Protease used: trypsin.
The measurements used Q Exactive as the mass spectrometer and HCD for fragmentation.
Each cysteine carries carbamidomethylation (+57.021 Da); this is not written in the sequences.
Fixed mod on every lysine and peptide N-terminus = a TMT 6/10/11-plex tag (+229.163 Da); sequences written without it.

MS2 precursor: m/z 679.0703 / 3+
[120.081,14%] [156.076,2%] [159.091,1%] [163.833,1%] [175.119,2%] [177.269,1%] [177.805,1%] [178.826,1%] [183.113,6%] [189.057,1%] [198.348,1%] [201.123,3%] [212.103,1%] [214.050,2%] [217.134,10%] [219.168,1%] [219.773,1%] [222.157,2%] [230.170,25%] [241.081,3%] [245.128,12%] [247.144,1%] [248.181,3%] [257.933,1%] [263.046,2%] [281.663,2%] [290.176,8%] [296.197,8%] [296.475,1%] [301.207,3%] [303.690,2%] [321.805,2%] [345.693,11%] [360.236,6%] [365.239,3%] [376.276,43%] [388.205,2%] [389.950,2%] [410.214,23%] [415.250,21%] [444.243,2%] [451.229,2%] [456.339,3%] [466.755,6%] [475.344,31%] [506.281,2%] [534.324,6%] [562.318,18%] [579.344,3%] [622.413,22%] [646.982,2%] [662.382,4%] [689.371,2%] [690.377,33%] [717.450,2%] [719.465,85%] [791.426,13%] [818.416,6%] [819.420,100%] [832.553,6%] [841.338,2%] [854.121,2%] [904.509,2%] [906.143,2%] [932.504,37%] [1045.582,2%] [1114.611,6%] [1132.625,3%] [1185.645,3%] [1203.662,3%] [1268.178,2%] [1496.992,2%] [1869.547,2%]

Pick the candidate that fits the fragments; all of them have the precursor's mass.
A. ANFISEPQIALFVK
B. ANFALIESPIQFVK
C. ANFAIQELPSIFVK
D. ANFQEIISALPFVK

D, peptide ANFQEIISALPFVK. The b and y ions that match come to 6 for A, 6 for B, 6 for C and 15 for D.

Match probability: 99%
Peak identities:
376.276  y1
475.344  y2
622.413  y3
719.465  y4
360.236  y4²⁺
832.553  y5
301.207  b1
415.250  b2
562.318  b3
690.377  b4
819.420  b5
932.504  b6
1045.582  b7
1132.625  b8
1203.662  b9
1114.611  b8-H2O
1185.645  b9-H2O
534.324  a3
662.382  a4
791.426  a5
904.509  a6
183.113  internal IS-H2O
201.123  internal IS
217.134  internal PF-CO
245.128  internal PF
247.144  internal FV
120.081  imm. F
230.170  cleaved tag